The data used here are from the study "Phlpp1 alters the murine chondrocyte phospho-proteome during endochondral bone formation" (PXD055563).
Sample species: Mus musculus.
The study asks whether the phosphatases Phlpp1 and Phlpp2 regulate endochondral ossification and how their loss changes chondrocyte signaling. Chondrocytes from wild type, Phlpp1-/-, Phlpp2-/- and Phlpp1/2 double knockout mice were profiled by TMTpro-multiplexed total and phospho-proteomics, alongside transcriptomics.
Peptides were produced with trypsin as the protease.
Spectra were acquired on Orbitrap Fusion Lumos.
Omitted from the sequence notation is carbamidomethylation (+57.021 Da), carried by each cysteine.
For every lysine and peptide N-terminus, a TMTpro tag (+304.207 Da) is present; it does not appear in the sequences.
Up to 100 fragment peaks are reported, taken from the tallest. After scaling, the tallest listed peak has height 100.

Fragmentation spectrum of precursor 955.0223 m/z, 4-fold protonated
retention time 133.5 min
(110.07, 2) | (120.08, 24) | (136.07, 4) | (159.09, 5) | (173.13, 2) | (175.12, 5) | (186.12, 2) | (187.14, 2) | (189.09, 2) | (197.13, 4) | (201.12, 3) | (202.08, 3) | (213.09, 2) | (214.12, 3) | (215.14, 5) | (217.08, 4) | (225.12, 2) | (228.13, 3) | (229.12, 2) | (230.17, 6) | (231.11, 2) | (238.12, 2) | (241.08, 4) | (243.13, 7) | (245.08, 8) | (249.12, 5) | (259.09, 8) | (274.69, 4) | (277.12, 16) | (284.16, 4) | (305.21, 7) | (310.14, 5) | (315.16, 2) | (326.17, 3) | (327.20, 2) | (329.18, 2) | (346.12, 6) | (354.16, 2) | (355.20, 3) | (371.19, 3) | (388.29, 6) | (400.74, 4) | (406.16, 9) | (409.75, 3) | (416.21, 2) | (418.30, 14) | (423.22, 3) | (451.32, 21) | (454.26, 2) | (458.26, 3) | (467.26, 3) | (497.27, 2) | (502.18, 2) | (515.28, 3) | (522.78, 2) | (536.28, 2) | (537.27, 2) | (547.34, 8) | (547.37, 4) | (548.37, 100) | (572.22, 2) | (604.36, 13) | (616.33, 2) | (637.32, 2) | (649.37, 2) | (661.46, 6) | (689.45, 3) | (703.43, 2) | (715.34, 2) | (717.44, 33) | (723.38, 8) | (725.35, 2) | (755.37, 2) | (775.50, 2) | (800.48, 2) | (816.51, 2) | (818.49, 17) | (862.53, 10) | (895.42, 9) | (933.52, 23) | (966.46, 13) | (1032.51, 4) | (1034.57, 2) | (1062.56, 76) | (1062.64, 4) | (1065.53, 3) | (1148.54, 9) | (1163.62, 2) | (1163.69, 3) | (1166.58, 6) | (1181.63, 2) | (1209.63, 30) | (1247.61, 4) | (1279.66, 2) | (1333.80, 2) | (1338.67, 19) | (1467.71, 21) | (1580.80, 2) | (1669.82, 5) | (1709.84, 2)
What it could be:
1. IEGLTDEFEELEFLSTINVGLTSISNLPK (0.99)
Mods: only the fixed ones; Molecular formula: C160[13C]14H280N34[15N]4O56; Calculated monoisotopic mass: 3816.0581 Da; Bond coverage: 20 of 28; From protein: Acidic leucine-rich nuclear phosphoprotein 32 family member A (Anp32a, O35381); Protein positions: 34-62; Organism: Mus musculus; Measured neutral mass: 3816.060 Da
Matched peaks: 120.08 imm. F | 173.13 internal LS-CO | 186.12 internal NV-CO | 187.14 internal LT-CO | 189.09 internal ST | 197.13 internal LT-H2O | 201.12 internal LS | 202.08 internal SN | 214.12 internal NV | 215.14 internal LT | 217.08 internal TD | 225.12 internal EL-H2O | 228.13 internal IN | 241.08 internal EE-H2O | 243.13 internal EL | 245.08 internal DE | 249.12 internal EF-CO | 259.09 internal EE | 274.69 y2++ | 277.12 internal EF | 305.21 whole tag | 315.16 internal ISN | 327.20 internal INV | 329.18 internal TIN | 346.12 internal TDE | 406.16 internal EFE | 416.21 internal STIN | 418.30 b1 | 451.32 y1 | 547.34 b2 | 548.37 y2 | 604.36 b3 | 661.46 y3 | 689.45 a4 | 717.44 b4 | 775.50 y4 | 800.48 b5-H2O | 818.49 b5 | 862.53 y5 | 933.52 b6 | 1034.57 a7 | 1062.56 b7 | 1062.64 y7 | 1163.69 y8 | 1181.63 a8 | 1209.63 b8 | 1333.80 y10 | 1338.67 b9 | 1467.71 b10 | 1580.80 b11 | 1709.84 b12